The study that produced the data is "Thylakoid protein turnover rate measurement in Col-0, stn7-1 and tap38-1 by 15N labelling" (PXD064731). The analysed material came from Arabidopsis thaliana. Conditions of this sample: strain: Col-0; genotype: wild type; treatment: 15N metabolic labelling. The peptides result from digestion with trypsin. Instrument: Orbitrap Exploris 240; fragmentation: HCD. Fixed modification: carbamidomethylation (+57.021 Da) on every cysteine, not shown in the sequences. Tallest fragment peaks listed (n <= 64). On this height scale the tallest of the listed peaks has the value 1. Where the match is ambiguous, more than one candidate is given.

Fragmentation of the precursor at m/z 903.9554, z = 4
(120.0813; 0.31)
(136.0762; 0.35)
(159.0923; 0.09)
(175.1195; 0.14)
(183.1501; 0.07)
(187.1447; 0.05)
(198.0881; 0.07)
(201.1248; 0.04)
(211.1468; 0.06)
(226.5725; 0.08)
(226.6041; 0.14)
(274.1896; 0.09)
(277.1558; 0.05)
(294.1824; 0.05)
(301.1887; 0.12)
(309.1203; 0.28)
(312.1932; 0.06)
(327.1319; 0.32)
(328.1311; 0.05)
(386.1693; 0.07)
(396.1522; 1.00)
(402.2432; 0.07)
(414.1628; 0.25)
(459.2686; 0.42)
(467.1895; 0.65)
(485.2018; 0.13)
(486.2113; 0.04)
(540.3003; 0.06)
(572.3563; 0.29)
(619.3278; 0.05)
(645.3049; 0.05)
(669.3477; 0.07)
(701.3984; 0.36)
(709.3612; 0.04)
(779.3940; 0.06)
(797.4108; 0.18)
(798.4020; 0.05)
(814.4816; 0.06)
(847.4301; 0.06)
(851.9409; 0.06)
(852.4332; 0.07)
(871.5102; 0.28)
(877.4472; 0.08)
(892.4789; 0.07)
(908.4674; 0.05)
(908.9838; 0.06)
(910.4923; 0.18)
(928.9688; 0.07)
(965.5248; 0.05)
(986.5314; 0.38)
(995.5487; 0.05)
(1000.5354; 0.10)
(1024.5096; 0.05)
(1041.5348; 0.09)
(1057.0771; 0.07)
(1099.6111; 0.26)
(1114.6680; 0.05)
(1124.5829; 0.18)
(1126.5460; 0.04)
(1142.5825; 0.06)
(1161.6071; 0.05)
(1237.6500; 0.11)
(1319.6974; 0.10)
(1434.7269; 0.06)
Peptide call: QSQSAPLTVEEQIMTIYTGTN(+0.98)GYLDGLEIGQVR
Probability: 85%
Competing matches: none of these, probability 15%
PTMs: deamidation on N21; Precursor mass error: +7.2 ppm; Organism: Arabidopsis thaliana; Observed mass: 3611.792 Da
Fragment ions:
(120.0813; 0.31) (unassigned)
(136.0762; 0.35) (immonium Y)
(159.0923; 0.09) (unassigned)
(175.1195; 0.14) (y1)
(183.1501; 0.07) (internal PL-CO)
(187.1447; 0.05) (unassigned)
(198.0881; 0.07) (b2-H2O)
(201.1248; 0.04) (internal TV)
(211.1468; 0.06) (internal PL)
(226.5725; 0.08) (unassigned)
(226.6041; 0.14) (unassigned)
(274.1896; 0.09) (y2)
(277.1558; 0.05) (internal IY)
(294.1824; 0.05) (internal PLT-H2O)
(301.1887; 0.12) (unassigned)
(309.1203; 0.28) (unassigned)
(312.1932; 0.06) (internal PLT)
(327.1319; 0.32) (b3-NH3)
(328.1311; 0.05) (unassigned)
(386.1693; 0.07) (unassigned)
(396.1522; 1.00) (unassigned)
(402.2432; 0.07) (y3)
(414.1628; 0.25) (b4-NH3)
(459.2686; 0.42) (y4)
(467.1895; 0.65) (unassigned)
(485.2018; 0.13) (b5-NH3)
(486.2113; 0.04) (unassigned)
(540.3003; 0.06) (unassigned)
(572.3563; 0.29) (y5)
(619.3278; 0.05) (unassigned)
(645.3049; 0.05) (unassigned)
(669.3477; 0.07) (internal PLTVEE)
(701.3984; 0.36) (y6)
(709.3612; 0.04) (y13-NH3(2+))
(779.3940; 0.06) (unassigned)
(797.4108; 0.18) (unassigned)
(798.4020; 0.05) (unassigned)
(814.4816; 0.06) (y7)
(847.4301; 0.06) (y16(2+))
(851.9409; 0.06) (unassigned)
(852.4332; 0.07) (unassigned)
(871.5102; 0.28) (y8)
(877.4472; 0.08) (unassigned)
(892.4789; 0.07) (unassigned)
(908.4674; 0.05) (unassigned)
(908.9838; 0.06) (unassigned)
(910.4923; 0.18) (unassigned)
(928.9688; 0.07) (y17(2+))
(965.5248; 0.05) (unassigned)
(986.5314; 0.38) (y9)
(995.5487; 0.05) (unassigned)
(1000.5354; 0.10) (unassigned)
(1024.5096; 0.05) (b10-NH3)
(1041.5348; 0.09) (b10)
(1057.0771; 0.07) (unassigned)
(1099.6111; 0.26) (y10)
(1114.6680; 0.05) (unassigned)
(1124.5829; 0.18) (unassigned)
(1126.5460; 0.04) (unassigned)
(1142.5825; 0.06) (unassigned)
(1161.6071; 0.05) (unassigned)
(1237.6500; 0.11) (unassigned)
(1319.6974; 0.10) (y12)
(1434.7269; 0.06) (y13)